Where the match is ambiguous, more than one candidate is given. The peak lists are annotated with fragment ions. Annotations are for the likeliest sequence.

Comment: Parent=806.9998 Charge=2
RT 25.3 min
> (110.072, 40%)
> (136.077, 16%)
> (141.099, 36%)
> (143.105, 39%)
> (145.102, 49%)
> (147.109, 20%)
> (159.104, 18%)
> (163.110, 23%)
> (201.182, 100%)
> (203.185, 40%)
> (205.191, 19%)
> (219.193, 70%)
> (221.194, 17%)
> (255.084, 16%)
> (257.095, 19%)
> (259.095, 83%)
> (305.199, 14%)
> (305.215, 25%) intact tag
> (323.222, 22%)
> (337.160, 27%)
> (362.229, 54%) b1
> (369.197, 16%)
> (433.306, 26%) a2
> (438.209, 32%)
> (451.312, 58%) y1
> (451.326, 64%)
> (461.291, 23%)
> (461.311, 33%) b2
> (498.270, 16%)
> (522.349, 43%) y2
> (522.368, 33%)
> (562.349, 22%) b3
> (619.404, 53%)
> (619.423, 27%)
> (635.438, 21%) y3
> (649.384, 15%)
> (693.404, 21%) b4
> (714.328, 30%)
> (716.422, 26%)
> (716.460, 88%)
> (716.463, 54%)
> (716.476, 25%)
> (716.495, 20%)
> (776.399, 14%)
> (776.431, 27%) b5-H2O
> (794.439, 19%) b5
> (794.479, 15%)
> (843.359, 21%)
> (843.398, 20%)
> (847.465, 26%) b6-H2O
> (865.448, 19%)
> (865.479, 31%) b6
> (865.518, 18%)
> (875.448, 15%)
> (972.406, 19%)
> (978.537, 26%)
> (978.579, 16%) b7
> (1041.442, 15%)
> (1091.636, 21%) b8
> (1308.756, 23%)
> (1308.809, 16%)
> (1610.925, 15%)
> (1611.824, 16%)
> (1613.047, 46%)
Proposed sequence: (itraq8)-GVTMTAILAK(itraq8) (prob. 65%); or (itraq8)-GVTMTALLAK(itraq8) (prob. 35%)
The sequence fits with Ile and with Leu.
Neutral mass: 1611.985 Da

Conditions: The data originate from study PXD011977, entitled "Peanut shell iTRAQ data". The sample derives from Arachis hypogaea. Conditions of this sample: run type: fraction series; material: shell; extract: high-pH reversed-phase peptide fraction; itraq channels: mixed treatment conditions. Protease: trypsin. For these measurements the instrument was TripleTOF 5600.